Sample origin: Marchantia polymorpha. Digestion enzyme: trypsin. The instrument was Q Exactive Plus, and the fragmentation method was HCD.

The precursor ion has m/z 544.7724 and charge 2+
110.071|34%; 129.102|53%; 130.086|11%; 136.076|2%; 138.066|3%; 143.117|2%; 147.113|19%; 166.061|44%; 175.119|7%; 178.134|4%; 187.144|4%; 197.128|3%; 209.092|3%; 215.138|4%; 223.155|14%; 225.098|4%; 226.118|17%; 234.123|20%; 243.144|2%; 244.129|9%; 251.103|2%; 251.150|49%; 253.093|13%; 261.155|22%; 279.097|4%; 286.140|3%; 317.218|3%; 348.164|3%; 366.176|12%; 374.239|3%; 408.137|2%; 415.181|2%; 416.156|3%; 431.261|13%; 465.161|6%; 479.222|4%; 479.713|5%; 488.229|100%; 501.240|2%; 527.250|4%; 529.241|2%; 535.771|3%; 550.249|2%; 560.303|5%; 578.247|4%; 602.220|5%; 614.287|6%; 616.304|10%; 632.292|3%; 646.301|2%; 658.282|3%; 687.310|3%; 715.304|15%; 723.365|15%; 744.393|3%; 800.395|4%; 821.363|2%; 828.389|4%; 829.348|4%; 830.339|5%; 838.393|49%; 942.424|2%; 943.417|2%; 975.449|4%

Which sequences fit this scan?
IHDYEGLNK
Chance of being right: 99%

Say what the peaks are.
147.113 y1 +K, 261.155 y2 +N, 374.239 y3 +L, 431.261 y4 +G, 560.303 y5 +E, 723.365 y6 +Y, 838.393 y7 +D, 975.449 y8 +H, 488.229 y8(2+), 251.150 b2 +IH, 366.176 b3 +D, 529.241 b4 +Y, 658.282 b5 +E, 715.304 b6 +G, 828.389 b7 +L, 942.424 b8 +N, 129.102 y1-18, 130.086 y1-17, 243.144 y2-18, 244.129 y2-17, 821.363 y7-17, 479.222 y8-18(2+), 479.713 y8-17(2+), 348.164 b3-18, 223.155 a2, 687.310 a6, 800.395 a7, 535.771 prec-18(2+), 225.098 HD-28 internal, 251.103 DY-28 internal, 253.093 HD internal, 279.097 DY internal, 408.137 DYE internal, 416.156 HDY internal, 465.161 DYEG internal, 110.071 immonium H, 136.076 immonium Y

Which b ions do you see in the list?
b2, b3, b4, b5, b6, b7 and b8.